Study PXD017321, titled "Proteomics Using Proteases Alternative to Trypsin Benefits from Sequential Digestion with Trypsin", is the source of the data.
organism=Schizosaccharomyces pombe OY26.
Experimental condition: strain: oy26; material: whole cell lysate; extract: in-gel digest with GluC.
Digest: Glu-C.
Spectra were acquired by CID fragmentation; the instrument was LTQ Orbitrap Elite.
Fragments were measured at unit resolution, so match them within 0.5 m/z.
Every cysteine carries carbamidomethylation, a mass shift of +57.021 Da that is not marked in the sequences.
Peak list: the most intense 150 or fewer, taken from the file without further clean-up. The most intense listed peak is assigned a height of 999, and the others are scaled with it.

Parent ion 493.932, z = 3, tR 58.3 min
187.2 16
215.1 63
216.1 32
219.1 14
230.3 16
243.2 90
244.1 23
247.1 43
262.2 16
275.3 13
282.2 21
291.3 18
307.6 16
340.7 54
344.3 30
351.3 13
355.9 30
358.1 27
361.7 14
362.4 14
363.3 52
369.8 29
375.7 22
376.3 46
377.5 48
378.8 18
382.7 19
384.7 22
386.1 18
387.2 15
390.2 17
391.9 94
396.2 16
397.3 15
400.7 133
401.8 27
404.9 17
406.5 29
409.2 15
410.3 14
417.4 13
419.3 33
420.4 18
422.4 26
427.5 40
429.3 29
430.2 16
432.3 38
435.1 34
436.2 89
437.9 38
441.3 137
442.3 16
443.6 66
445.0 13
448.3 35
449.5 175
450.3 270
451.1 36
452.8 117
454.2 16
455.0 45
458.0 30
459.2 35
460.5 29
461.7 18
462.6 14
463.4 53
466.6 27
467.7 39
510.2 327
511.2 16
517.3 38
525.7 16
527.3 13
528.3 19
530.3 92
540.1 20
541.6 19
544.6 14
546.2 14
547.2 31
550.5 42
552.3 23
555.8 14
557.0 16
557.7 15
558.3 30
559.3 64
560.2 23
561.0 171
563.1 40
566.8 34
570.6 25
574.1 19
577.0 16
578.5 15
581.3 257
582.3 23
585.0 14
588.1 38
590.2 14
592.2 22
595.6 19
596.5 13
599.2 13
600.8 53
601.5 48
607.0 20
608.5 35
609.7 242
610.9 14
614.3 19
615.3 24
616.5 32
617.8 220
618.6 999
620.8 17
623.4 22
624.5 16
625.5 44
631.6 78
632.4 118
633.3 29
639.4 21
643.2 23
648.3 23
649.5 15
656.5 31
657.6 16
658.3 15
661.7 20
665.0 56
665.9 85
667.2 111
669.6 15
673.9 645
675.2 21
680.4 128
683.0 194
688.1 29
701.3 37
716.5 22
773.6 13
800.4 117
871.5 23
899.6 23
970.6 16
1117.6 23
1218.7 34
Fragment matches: 363.3 is y3, 510.2 is y4, 581.3 is y5, 680.4 is y6, 517.3 is b5, 701.3 is b7, 800.4 is b8, 400.7 is b8++, 899.6 is b9, 450.3 is b9++, 1117.6 is b11, 1218.7 is b12, 609.7 is b12++, 673.9 is b13++, 391.9 is b8-H2O++, 441.3 is b9-H2O++ or y12+++, 511.2 is y4 isotope, 582.3 is y5 isotope
Candidate: GTRTTPSVVAFTKD
Reliability: 0.99
Lower-ranked matches: none close
Share of listed intensity explained: 32%
Specificity: one end was not made by the enzyme
Order taken from the database: G1-T5, P6-S7